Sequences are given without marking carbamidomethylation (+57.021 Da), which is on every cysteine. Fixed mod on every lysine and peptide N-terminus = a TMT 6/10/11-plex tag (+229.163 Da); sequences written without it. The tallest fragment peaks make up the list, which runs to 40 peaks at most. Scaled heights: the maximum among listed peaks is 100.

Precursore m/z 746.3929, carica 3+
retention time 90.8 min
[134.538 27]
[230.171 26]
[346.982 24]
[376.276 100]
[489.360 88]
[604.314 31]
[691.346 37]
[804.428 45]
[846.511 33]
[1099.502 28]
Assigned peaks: 376.276 y_1, 489.360 y_2, 846.511 y_5, 604.314 b_4, 691.346 b_5, 804.428 b_6, 230.171 cleaved tag
Proposed sequence: STGESISEEEIDELLK
Conf.: 90%
Next best: nothing close
Mods: only the fixed ones
Elemental formula: C90[13C]8H163N19[15N]2O37
Theoretical neutral mass: 2236.1728 Da
Precursor error: -7.1 ppm
Intensity explained: 82%
Bonds covered: 6 of 15
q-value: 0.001
Protein: Troponin C, skeletal muscle (tnnc2.2, Q9I8U8)
Measured neutral mass: 2236.157 Da

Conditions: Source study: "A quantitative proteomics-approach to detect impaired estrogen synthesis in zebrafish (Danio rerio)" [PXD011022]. Sample species: Danio rerio. Sample details: material: liver; time: 21 days exposure. Enzymatic digestion was performed using trypsin. Mass spectrometer: Q Exactive.